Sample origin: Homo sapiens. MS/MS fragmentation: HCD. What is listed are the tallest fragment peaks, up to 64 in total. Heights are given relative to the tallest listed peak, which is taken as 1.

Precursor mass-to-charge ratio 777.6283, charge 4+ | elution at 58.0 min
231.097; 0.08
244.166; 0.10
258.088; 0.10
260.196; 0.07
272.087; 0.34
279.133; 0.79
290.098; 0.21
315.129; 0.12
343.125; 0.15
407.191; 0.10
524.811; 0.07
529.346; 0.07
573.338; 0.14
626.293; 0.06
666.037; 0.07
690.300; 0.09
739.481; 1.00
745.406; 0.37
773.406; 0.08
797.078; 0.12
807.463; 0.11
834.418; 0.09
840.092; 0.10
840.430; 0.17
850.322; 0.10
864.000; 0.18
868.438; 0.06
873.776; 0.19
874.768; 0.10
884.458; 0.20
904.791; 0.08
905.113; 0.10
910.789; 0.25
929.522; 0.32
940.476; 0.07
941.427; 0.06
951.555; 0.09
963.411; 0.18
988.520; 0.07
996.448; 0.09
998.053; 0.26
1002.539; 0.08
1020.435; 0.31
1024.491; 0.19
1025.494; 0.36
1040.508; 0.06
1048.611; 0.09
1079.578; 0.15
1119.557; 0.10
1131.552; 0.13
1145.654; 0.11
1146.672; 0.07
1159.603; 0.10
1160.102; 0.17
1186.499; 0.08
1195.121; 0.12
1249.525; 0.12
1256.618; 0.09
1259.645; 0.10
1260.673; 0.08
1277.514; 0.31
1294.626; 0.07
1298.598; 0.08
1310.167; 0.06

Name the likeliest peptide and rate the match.
SDSAQTEAC[+57.0215]YHMLSRPQPPPDPLLLQR (confidence 99%)

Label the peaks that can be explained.
231.097 → int. TE
272.087 → b(3)-H2O
290.098 → b(3)
343.125 → b(4)-H2O
407.191 → int. PPPD
524.811 → y(9) 2+
529.346 → y(4)
573.338 → y(10) 2+
739.481 → y(6)
773.406 → y(19) 3+
797.078 → y(20) 3+
807.463 → y(14) 2+
840.092 → y(21) 3+
840.430 → y(21) 3+ iso1
864.000 → y(15) 2+
873.776 → y(22) 3+
929.522 → y(16) 2+
951.555 → y(8)
998.053 → y(17) 2+
1048.611 → y(9)
1079.578 → y(18) 2+
1145.654 → y(10)
1159.603 → y(19) 2+
1160.102 → y(19) 2+ iso1
1195.121 → y(20) 2+
1259.645 → y(21) 2+
1310.167 → y(22) 2+

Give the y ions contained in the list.
y4, y6, y8, y9, y10, y14, y15, y16, y17, y18, y19, y20, y21 and y22.